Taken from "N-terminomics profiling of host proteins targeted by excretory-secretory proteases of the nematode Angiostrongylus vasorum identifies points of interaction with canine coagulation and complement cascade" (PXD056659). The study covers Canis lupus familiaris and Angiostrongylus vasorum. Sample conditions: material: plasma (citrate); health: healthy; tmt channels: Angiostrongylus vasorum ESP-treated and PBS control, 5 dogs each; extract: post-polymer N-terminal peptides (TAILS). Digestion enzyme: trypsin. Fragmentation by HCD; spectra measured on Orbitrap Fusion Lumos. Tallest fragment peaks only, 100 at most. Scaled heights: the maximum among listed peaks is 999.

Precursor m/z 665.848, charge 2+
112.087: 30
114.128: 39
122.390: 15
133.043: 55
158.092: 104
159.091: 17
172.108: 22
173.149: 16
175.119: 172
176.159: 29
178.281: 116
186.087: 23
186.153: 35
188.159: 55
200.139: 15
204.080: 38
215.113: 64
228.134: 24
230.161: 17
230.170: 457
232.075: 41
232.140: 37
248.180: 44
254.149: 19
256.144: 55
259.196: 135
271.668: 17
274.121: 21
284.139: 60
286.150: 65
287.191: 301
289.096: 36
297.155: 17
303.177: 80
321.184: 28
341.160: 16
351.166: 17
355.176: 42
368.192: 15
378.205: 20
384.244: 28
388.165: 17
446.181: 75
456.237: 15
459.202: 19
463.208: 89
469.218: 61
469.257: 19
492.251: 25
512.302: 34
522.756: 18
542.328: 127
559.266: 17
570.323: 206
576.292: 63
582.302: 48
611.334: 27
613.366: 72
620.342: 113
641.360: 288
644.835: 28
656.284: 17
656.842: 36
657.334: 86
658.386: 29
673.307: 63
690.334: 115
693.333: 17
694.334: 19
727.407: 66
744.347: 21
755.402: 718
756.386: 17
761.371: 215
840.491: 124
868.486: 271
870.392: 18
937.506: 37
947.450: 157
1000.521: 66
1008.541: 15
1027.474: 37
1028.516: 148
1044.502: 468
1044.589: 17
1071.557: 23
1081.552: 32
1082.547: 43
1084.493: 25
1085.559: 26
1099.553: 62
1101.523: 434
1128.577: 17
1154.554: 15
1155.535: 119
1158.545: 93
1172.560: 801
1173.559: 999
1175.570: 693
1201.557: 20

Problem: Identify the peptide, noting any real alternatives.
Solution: [TMT6plex]-GPWANIC[Carbamidomethyl]AGR (high, 99%)

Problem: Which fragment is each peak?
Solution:
  112.087 imm(R-NH3)
  133.043 imm(C(cam))
  158.092 y1-NH3
  159.091 imm(W)
  175.119 y1
  186.087 internal AN
  200.139 internal NI-CO
  204.080 internal C[Carbamidomethyl]A-CO
  215.113 y2-NH3
  228.134 internal NI
  230.170 tag ion
  232.075 internal C[Carbamidomethyl]A
  232.140 y2
  256.144 internal PW-CO
  259.196 a1
  274.121 internal IC[Carbamidomethyl]
  284.139 internal PW
  286.150 y3-NH3
  287.191 b1
  289.096 internal C[Carbamidomethyl]AG
  303.177 y3
  355.176 internal PWA
  384.244 b2
  388.165 internal NIC[Carbamidomethyl]
  446.181 y4-NH3
  459.202 internal ANIC[Carbamidomethyl]
  463.208 y4
  469.218 internal PWAN
  522.756 y9(2+)
  542.328 a3
  559.266 y5-NH3
  570.323 b3
  576.292 y5
  582.302 internal PWANI
  613.366 a4
  641.360 b4
  656.842 parent-H2O(2+)
  657.334 parent-NH3(2+)
  673.307 y6-NH3
  690.334 y6
  727.407 a5
  744.347 y7-NH3
  755.402 b5
  761.371 y7
  840.491 a6
  868.486 b6
  947.450 y8
  1000.521 a7
  1027.474 y9-NH3
  1028.516 b7
  1044.502 y9
  1071.557 a8
  1081.552 b8-H2O
  1082.547 b8-H2O iso1
  1099.553 b8